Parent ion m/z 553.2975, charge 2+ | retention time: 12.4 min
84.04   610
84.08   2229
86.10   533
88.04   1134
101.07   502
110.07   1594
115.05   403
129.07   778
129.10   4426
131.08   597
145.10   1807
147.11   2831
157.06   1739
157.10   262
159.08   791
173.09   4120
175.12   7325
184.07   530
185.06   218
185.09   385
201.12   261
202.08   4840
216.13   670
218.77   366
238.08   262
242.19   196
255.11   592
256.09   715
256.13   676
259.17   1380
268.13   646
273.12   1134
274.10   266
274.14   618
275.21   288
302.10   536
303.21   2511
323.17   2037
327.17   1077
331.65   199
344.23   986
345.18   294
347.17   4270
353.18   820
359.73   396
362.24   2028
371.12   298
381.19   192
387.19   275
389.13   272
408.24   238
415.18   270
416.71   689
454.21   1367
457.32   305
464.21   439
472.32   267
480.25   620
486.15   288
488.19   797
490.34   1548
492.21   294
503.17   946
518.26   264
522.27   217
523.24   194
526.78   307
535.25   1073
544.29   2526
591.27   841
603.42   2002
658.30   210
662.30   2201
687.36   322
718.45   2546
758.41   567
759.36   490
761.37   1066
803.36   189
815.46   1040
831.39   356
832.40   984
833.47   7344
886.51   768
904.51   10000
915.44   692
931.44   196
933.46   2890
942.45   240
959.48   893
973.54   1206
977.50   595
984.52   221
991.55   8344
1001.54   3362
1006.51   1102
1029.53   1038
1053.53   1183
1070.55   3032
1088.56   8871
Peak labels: 147.11 y1, 275.21 y2, 362.24 y3, 490.34 y4, 603.42 y5, 718.45 y6, 359.73 y6++, 833.47 y7, 904.51 y8, 991.55 y9, 202.08 b2, 273.12 b3, 503.17 b5, 831.39 b8, 959.48 b9, 480.25 b9++, 129.10 y1-H2O, 344.23 y3-H2O, 472.32 y4-H2O, 815.46 y7-H2O, 408.24 y7-H2O++, 886.51 y8-H2O, 973.54 y9-H2O, 184.07 b2-H2O, 185.06 b2-NH3, 255.11 b3-H2O, 256.09 b3-NH3, 371.12 b4-NH3, 486.15 b5-NH3, 942.45 b9-NH3, 544.29 parent-H2O++, 131.08 internal SA-CO, 159.08 internal SA, 216.13 internal KS, 242.19 internal IK, 274.10 internal SAD, 302.10 internal ADD, 389.13 internal SADD, 415.18 internal ADDI, 457.32 internal IKSK, 84.08 imm K-NH3, 86.10 imm L/I, 88.04 imm D
Best hit: NSADDIKSKK 99%
Elemental formula: C45H80N14O18 | Monoisotopic mass: 1104.5775 Da | Explained intensity: 49% | Backbone bonds with an ion: 9 of 9 | From protein: Chromobox protein homolog 5 (CBX5, P45973) | Residues: 96-105 | Organism: Homo sapiens

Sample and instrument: Species: Homo sapiens. The sample: extract: MHC class I immunoprecipitated peptides. The analysis was done without digesting the sample with a protease. Acquisition was done on orbitrap.